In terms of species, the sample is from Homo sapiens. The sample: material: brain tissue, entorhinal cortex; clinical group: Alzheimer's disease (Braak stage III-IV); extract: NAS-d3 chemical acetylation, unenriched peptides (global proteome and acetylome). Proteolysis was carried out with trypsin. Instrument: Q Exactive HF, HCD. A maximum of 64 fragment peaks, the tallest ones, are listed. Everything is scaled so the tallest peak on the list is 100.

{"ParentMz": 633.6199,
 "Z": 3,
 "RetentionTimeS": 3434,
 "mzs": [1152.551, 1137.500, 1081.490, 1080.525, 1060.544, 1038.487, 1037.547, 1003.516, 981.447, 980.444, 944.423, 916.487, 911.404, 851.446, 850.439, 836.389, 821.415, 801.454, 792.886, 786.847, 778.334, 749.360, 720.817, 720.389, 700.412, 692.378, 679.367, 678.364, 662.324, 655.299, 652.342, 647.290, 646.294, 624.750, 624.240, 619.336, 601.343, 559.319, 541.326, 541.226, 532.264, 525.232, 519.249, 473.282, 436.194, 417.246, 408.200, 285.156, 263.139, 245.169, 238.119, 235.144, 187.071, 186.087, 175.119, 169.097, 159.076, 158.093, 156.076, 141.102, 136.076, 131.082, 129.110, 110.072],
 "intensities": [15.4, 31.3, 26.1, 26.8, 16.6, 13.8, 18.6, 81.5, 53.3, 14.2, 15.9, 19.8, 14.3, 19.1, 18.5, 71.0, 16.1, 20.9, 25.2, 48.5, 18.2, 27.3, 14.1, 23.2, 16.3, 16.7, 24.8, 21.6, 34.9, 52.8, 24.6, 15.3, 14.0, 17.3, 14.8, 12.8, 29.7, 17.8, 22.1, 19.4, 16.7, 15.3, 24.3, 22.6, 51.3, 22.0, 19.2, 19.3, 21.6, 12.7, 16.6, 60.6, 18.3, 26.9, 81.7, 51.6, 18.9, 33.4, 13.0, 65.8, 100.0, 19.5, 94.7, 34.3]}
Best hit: ASPAPGSGHPEGPGAHLDMN
Confidence in the match: 60%
Other candidates: other, 40%
Peak labels: 911.404 = y9 | 1137.500 = y11 +PE | 786.847 = y16^2 | 159.076 = b2 +AS | 778.334 = y16-NH3^2 | 238.119 = b3-H2O | 131.082 = a2 | 110.072 = imm(H)